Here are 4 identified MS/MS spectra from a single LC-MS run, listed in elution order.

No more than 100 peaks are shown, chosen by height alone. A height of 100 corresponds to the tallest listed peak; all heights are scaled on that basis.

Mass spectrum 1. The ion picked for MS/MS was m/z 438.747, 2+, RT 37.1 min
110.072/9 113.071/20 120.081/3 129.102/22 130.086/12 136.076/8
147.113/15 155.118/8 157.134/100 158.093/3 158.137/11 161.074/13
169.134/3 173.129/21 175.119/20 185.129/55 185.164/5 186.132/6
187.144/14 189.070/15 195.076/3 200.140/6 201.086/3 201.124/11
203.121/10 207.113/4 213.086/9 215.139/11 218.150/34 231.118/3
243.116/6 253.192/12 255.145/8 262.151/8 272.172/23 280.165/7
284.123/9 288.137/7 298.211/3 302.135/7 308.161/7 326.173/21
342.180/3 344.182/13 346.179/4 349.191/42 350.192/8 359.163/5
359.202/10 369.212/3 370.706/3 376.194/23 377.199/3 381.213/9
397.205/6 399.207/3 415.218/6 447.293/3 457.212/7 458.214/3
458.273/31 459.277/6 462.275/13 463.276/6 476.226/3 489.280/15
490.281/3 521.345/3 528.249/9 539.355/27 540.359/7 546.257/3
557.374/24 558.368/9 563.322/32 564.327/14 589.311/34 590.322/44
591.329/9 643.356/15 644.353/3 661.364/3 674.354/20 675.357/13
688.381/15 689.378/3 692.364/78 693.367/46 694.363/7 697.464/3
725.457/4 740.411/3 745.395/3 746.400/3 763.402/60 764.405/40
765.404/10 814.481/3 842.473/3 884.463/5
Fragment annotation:
157.134  a(2)
692.364  y(6)
763.402  y(7)
185.129  b(2)
693.367  y(6) iso1
349.191  y(3)
764.405  y(7) iso1
218.150  y(2)
563.322  y(5)
129.102  y(1)-H2O
326.173  int(ETL-H2O)
674.354  y(6)-H2O
147.113  y(1)
564.327  y(5) iso1
187.144  int(TL-CO)
344.182  int(ETL)
462.275  y(4)
675.357  y(6)-H2O iso1
130.086  y(1)-NH3
158.137  a(2) iso1
201.124  y(2)-NH3
215.139  int(TL)
765.404  y(7) iso2
284.123  int(AET-H2O)
350.192  y(3) iso1
302.135  int(AET)
186.132  b(2) iso1
415.218  b(4)
200.140  y(2)-H2O
463.276  y(4) iso1
397.205  b(4)-H2O
346.179  int(TLM)
745.395  y(7)-H2O
201.086  int(AE)
746.400  y(7)-H2O iso1
ID: LAETLMAK (confidence 99%)

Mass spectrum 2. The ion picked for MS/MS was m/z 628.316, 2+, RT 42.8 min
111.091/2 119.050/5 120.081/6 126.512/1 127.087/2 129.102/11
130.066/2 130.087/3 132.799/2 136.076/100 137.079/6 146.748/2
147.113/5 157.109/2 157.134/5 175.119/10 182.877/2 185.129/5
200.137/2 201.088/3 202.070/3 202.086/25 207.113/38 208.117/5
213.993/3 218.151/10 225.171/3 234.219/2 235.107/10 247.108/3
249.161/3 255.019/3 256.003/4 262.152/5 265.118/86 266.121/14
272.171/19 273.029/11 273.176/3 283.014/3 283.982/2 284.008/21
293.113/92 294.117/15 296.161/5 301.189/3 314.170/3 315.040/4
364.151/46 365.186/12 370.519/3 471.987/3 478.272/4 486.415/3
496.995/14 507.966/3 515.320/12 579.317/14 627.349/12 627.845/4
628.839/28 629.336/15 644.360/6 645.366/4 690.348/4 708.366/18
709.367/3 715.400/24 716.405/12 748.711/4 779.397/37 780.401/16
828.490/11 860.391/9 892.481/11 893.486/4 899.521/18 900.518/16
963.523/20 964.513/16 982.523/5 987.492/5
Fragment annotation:
136.076  imm(Y)
293.113  b(2)
265.118  a(2)
364.151  b(3)
779.397  y(7)
715.400  y(7)-CH4SO
963.523  y(9)
899.521  y(9)-CH4SO
708.366  y(6)
900.518  y(9)-CH4SO iso1
780.401  y(7) iso1
294.117  b(2) iso1
266.121  a(2) iso1
579.317  y(5)
515.320  y(5)-CH4SO
716.405  y(7)-CH4SO iso1
365.186  y(3)
129.102  y(1)-H2O
892.481  y(8)
218.151  y(2)
137.079  imm(Y) iso1
644.360  y(6)-CH4SO
185.129  int(AL)
157.134  int(AL-CO)
296.161  int(EAL-H2O)
147.113  y(1)
478.272  y(4)
690.348  y(6)-H2O
893.486  y(8) iso1
645.366  y(6)-CH4SO iso1
201.088  int(EA)
709.367  y(6) iso1
314.170  int(EAL)
301.189  y(3)-CH4SO
130.087  y(1)-NH3
ID: YEALAETLM[+15.9949]AK (confidence 99%)

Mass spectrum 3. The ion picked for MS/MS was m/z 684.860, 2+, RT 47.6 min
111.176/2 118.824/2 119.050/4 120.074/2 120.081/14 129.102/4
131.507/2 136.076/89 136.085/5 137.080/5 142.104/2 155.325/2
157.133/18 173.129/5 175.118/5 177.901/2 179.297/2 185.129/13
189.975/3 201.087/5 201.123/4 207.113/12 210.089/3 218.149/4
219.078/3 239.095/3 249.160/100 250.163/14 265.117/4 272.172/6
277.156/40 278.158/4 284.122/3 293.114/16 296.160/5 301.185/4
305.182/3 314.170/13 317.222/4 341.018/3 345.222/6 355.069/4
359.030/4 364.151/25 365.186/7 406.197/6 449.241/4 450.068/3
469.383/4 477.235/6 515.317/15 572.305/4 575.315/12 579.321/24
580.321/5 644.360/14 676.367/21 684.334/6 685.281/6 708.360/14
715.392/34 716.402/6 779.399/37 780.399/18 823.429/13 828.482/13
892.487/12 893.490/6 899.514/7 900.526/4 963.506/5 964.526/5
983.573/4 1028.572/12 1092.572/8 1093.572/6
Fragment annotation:
249.160  a(2)
136.076  imm(Y)
277.156  b(2)
779.399  y(7)
364.151  int(YEA)
579.321  y(5)
157.133  int(AL-CO)
780.399  y(7) iso1
293.114  int(YE)
515.317  y(5)-CH4SO
250.163  a(2) iso1
644.360  y(6)-CH4SO
708.360  y(6)
314.170  int(EAL)
185.129  int(AL)
828.482  y(8)-CH4SO
892.487  y(8)
1092.572  y(10)
365.186  y(3)
477.235  b(4)
406.197  b(3)
1093.572  y(10) iso1
893.490  y(8) iso1
580.321  y(5) iso1
296.160  int(EAL-H2O)
201.087  int(EA)
963.506  y(9)
137.080  imm(Y) iso1
218.149  y(2)
449.241  a(4)
572.305  b(5)-H2O
278.158  b(2) iso1
129.102  y(1)-H2O
265.117  int(YE-CO)
301.185  y(3)-CH4SO
201.123  y(2)-NH3
219.078  int(M[+15.9949]A)
ID: LYEALAETLM[+15.9949]AK (confidence 99%)

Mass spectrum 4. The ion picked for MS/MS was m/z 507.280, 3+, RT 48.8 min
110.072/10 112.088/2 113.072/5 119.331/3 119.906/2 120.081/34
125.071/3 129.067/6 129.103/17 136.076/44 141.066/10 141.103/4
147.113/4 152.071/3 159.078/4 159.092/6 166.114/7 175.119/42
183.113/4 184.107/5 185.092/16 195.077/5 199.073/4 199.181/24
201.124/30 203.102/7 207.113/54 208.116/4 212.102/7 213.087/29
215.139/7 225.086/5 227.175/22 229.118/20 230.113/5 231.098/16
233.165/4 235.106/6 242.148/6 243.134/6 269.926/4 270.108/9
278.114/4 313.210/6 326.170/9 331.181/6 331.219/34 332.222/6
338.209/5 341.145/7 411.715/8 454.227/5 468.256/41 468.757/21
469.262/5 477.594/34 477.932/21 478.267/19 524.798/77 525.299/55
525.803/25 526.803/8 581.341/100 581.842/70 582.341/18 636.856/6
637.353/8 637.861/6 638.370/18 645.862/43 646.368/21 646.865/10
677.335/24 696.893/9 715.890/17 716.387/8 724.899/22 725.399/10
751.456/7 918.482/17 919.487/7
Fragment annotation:
581.341  y(9)++
524.798  y(8)++
581.842  y(9)++ iso1
525.299  y(8)++ iso1
207.113  int(SF-CO)
645.862  y(10)++
175.119  y(1)
468.256  y(7)++
120.081  imm(F)
331.219  y(2)
213.087  int(TE-H2O)
525.803  y(8)++ iso2
199.181  int(LL-CO)
677.335  y(5)-NH3
724.899  y(12)++
227.175  int(LL)
468.757  y(7)++ iso1
646.368  y(10)++ iso1
582.341  y(9)++ iso2
715.890  y(12)-H2O++
918.482  y(7)-NH3
231.098  int(TE)
725.399  y(12)++ iso1
141.066  int(GT-H2O)
646.865  y(10)++ iso2
637.353  y(10)-NH3++
411.715  y(6)++
716.387  y(12)-H2O++ iso1
341.145  b(4)-H2O
919.487  y(7)-NH3 iso1
203.102  int(TE-CO)
166.114  y(2)++
212.102  b(3)-H2O
215.139  int(EL-CO)
242.148  int(LQ)
313.210  y(2)-H2O
129.067  b(2)
636.856  y(10)-H2O++
235.106  int(SF)
243.134  int(EL)
332.222  y(2) iso1
469.262  y(7)++ iso2
454.227  b(5)-H2O
230.113  b(3)
159.078  int(GT)
208.116  int(SF-CO) iso1
112.088  imm(R-NH3)
ID: AGTELLLQSFERR (confidence 99%)

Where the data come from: Organism(s): Homo sapiens. Dissociation method: HCD.